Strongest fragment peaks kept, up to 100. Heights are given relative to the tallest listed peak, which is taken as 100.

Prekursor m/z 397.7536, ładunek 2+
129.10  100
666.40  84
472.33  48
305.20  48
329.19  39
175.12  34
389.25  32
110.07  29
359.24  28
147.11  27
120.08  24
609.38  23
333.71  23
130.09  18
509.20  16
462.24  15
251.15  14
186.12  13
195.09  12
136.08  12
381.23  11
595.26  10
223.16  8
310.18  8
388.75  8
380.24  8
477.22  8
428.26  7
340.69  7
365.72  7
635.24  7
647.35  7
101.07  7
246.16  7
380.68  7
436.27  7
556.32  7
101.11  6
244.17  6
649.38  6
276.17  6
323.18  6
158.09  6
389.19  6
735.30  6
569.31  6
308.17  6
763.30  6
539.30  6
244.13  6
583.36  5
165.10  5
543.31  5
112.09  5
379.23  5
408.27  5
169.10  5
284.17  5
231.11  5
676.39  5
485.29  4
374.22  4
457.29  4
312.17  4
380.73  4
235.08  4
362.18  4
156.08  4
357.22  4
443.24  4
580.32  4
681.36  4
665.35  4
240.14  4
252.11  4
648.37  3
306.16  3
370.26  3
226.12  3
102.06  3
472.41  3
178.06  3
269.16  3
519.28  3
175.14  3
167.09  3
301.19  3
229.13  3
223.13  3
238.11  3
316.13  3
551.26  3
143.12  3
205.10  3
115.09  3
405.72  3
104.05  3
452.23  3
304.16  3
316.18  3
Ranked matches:
1. KGHILAR (prob. 0.99)
Formula: C35H63N13O8; Calculated mass: 793.4923 Da; Mass error: +0.5 ppm; Backbone bonds with an ion: 6 of 6; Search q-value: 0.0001; Precursor neutral mass: 793.493 Da; Order not shown by the fragments: none
Ions assigned:
m/z 101.11: a1
m/z 110.07: imm(H)
m/z 112.09: imm(R-NH3)
m/z 158.09: y1-NH3
m/z 167.09: internal GH-CO
m/z 169.10: b2-NH3
m/z 175.12: y1
m/z 186.12: b2
m/z 195.09: internal GH
m/z 223.16: internal HI-CO
m/z 229.13: y2-NH3
m/z 246.16: y2
m/z 251.15: internal HI
m/z 305.20: y5^2+
m/z 306.16: b3-NH3
m/z 308.17: internal GHI
m/z 323.18: b3
m/z 333.71: y6^2+
m/z 359.24: y3
m/z 388.75: precursor-H2O^2+
m/z 408.27: a4
m/z 436.27: b4
m/z 472.33: y4
m/z 609.38: y5
m/z 649.38: y6-NH3
m/z 666.40: y6

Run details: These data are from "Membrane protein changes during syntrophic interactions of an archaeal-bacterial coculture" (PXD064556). Organisms in this study: Nitratidesulfovibrio vulgaris str. Hildenborough and Methanococcus maripaludis S2. Sample conditions: treatment: monoculture; material: whole cells; medium: CCMA medium, anaerobic, 37 °C; time: stationary phase. Digestion: trypsin. Data were collected with HCD fragmentation on Orbitrap Exploris 480.